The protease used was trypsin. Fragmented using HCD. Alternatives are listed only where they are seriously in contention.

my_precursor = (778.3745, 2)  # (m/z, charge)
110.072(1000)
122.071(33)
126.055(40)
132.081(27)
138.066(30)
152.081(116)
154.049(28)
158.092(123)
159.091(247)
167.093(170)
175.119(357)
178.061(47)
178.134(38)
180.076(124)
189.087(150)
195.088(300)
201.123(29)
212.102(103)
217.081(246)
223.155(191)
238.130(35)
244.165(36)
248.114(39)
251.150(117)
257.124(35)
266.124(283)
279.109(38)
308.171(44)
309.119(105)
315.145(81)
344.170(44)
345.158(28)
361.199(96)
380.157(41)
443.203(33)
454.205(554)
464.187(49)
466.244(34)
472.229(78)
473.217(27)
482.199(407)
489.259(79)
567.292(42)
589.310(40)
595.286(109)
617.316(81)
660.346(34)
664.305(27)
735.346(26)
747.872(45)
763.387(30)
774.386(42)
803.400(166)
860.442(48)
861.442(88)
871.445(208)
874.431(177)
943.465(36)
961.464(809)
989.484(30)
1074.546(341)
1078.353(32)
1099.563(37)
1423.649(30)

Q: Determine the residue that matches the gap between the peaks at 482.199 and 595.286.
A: Gap 113.087: leucine or isoleucine (L/I), residue mass 113.084.

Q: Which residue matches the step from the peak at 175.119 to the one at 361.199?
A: A difference of 186.080 is observed; it matches tryptophan (W), residue mass 186.079.

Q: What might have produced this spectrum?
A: SEAGHISAWQQWR
Estimated probability: 99%

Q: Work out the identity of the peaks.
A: immonium H = 110.07, y1-NH3 = 158.09, immonium W = 159.09, int. GH-CO = 167.09, y1 = 175.12, a2 = 189.09, int. GH = 195.09, int. IS = 201.12, b2 = 217.08, int. HI-CO = 223.16, int. HI = 251.15, int. QQ = 257.12, int. AGH = 266.12, int. GHI = 308.17, int. WQ = 315.15, y2-NH3 = 344.17, int. SAW = 345.16, y2 = 361.20, int. WQQ = 443.20, a5 = 454.21, b5-H2O = 464.19, y3-NH3 = 472.23, int. SAWQ = 473.22, b5 = 482.20, y3 = 489.26, a6 = 567.29, b6 = 595.29, y4 = 617.32, b7-H2O = 664.31, b8-H2O = 735.35, y5 = 803.40, y6 = 874.43, y7 = 961.46, y8 = 1074.55